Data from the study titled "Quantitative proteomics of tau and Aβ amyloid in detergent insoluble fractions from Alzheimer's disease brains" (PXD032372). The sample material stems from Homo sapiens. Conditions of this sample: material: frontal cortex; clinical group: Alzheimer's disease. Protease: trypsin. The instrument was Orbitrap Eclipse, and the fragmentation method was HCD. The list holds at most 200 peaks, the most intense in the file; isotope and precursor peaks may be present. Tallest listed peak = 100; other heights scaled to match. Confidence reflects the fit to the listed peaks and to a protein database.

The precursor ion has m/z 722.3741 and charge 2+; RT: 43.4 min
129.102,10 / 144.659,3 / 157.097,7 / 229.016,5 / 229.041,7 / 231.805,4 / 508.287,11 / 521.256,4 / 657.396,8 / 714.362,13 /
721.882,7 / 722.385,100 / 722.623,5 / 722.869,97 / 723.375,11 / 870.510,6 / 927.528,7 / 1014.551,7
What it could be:
* GVASDSGGGVSPALAAK - 90%
Elemental formula: C60H102N18O23
Precursor mass error: -2.0 ppm
Cleavages seen: 5 of 16
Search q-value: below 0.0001
Taxon: Homo sapiens
Order not shown by the fragments: G1-V2, A3-D5, G8-V10, S11-K17
Peaks accounted for: y7 = 657.396 | y10 = 870.510 | y11 = 927.528 | y12 = 1014.551 | b2 = 157.097 | a2 = 129.102